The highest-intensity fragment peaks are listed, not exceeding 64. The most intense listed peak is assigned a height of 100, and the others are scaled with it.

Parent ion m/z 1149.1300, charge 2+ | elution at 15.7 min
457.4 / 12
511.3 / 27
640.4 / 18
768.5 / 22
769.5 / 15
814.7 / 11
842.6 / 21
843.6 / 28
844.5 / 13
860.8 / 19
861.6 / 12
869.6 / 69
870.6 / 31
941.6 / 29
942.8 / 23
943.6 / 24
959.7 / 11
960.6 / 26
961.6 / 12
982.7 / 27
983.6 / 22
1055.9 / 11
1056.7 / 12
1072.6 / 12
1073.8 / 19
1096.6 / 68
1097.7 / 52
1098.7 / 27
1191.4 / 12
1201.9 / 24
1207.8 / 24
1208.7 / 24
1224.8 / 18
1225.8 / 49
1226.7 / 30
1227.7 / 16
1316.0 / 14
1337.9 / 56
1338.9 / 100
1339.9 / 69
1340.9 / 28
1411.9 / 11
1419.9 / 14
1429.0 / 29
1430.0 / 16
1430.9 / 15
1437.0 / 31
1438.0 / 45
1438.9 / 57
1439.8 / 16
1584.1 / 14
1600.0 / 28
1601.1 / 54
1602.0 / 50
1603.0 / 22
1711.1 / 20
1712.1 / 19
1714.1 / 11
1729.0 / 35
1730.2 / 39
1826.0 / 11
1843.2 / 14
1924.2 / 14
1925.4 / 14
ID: TILQIQYVLQ(deam)NLTQEHVQK - more likely than not or TILQIQ(deam)YVLQNLTQEHVQK - less likely or TILQIQYVLQN(deam)LTQEHVQK - less likely or TILQ(deam)IQYVLQNLTQEHVQK - less likely
Same sequence; the site is what is uncertain.
Protein's organism: Rattus norvegicus
Annotation (best match):
  511.3 y4
  640.4 y5 +E
  768.5 y6 +Q
  869.6 y7 +T
  982.7 y8 +L
  1096.6 y9 +N
  1225.8 y10 +Q(deam)
  1338.9 y11 +L
  1438.0 y12 +V
  1601.1 y13 +Y
  1729.0 y14 +Q
  860.8 b7
  959.7 b8 +V
  1072.6 b9 +L
  1201.9 b10 +Q(deam)
  1316.0 b11 +N
  1429.0 b12 +L
  1924.2 b16
  1207.8 y10-H2O
  1208.7 y10-NH3
  1419.9 y12-H2O
  1711.1 y14-H2O
  842.6 b7-H2O
  843.6 b7-NH3
  941.6 b8-H2O
  1411.9 b12-NH3
  844.5 b7-NH3 isotope
  861.6 b7 isotope
  870.6 y7 isotope
  1097.7 y9 isotope
  1226.7 y10 isotope
  1339.9 y11 isotope
  1430.0 b12 isotope
  1602.0 y13 isotope
  1712.1 y14-H2O isotope
  1730.2 y14 isotope
  1925.4 b16 isotope

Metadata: The biological material was derived from Rattus norvegicus. The study looks for proteins that associate with the RNA-binding protein RNG140 (caprin2), which is involved in translational regulation. CHO cells stably expressing GFP or RNG140-GFP were immunoprecipitated with anti-GFP, and the co-precipitated proteins were identified by mass spectrometry. Recorded for this sample: strain: CHO; material: cells; genotype: stable expression of RNG140-GFP; treatment: anti-GFP immunoprecipitation; extract: immunoprecipitate, in-gel trypsin digest. Proteins were cut into peptides with trypsin. The instrument was LTQ Orbitrap Elite. Fragments were measured at unit resolution, so match them within 0.5 m/z.